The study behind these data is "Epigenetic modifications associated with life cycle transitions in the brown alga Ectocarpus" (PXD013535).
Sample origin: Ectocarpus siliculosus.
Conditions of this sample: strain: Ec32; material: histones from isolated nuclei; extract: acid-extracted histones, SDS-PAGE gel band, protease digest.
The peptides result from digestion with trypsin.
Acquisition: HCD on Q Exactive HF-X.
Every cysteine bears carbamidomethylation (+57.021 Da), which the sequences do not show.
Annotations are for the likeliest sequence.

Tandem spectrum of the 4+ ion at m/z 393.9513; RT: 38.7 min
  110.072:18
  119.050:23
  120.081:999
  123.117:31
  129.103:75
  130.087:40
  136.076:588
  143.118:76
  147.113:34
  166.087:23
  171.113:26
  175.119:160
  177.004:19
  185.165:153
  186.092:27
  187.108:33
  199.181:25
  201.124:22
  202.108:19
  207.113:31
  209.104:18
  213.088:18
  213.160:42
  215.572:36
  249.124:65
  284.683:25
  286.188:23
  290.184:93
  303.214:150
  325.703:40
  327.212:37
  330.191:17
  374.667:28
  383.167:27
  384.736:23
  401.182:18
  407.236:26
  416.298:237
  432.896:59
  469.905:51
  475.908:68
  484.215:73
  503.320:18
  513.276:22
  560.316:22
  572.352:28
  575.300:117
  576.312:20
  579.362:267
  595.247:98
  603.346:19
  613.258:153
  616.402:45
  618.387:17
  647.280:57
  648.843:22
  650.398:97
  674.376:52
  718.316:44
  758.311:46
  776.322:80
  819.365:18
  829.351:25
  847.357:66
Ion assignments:
| m/z | ion |
|---|---|
| 175.119 | y1 +R |
| 303.214 | y2 +K |
| 416.298 | y3 +L |
| 579.362 | y4 +Y |
| 290.184 | y4^2+ |
| 650.398 | y5 +A |
| 325.703 | y5^2+ |
| 407.236 | y6^2+ +Y |
| 513.276 | y8^2+ +PD |
| 648.843 | y10^2+ +DR |
| 432.896 | y10^3+ |
| 475.908 | y11^3+ +E |
| 286.188 | y2-NH3 |
| 249.124 | a2 |
| 213.088 | internal-PD |
| 484.215 | internal-DRPD |
| 120.081 | immonium F |
| 136.076 | immonium Y |
Possible peptides: {"FEDRPDYAYLKR": "high"}
Modified residues: none
Formula: C72H105N19O21
Calculated monoisotopic mass: 1571.7732 Da
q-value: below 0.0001
Organism: Ectocarpus siliculosus
Neutral mass: 1571.776 Da
Order not fixed by the main ion series: D3-R4, P5-D6